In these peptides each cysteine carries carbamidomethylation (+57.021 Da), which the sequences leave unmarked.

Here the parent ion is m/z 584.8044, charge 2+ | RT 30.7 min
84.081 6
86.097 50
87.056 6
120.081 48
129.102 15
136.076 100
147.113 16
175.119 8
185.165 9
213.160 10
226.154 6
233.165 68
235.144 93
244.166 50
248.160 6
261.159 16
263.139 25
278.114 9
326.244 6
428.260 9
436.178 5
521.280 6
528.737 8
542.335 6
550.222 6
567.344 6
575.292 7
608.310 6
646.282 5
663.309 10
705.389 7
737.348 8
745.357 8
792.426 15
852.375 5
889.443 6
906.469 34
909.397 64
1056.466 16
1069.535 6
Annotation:
* 147.113 = y1 +K
* 244.166 = y2 +P
* 705.389 = y6
* 792.426 = y7 +S
* 906.469 = y8 +N
* 1069.535 = y9 +Y
* 263.139 = b2 +VY
* 129.102 = y1-H2O
* 226.154 = y2-H2O
* 889.443 = y8-NH3
* 235.144 = a2
* 278.114 = internal-YN
* 84.081 = imm(K-NH3)
* 86.097 = imm(L/I)
* 87.056 = imm(N)
* 120.081 = imm(F)
* 136.076 = imm(Y)
Putative peptide: VYNSSFNIPK, 0.99
Molecular formula: C54H81N13O16
Error: +1.6 ppm
Intensity explained: 62%
Cleavages seen: 6 of 9
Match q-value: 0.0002
From protein: GTP:AMP phosphotransferase, mitochondrial (Adk3, A0A9P0CI29)
Position in protein: 134-143
Neutral mass: 1167.594 Da
Residues whose order the peaks leave open: S5-I8
Probable second peptide in the scan: LFGDESCITK (2+), giving y2 248.160, b2 261.159, y5 608.310, y6 737.348, y7 852.375, y8 909.397, y9 1056.466

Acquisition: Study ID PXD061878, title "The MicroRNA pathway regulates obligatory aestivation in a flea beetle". The biological material was derived from Psylliodes chrysocephalus. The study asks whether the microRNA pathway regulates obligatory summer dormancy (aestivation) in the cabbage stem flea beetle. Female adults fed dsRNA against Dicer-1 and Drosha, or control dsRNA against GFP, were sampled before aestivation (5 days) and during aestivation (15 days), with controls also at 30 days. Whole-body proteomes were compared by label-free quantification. Recorded for this sample: material: whole body, adult females (pool of 4). Protein cleavage by trypsin. How were the spectra acquired? On Q Exactive, using HCD.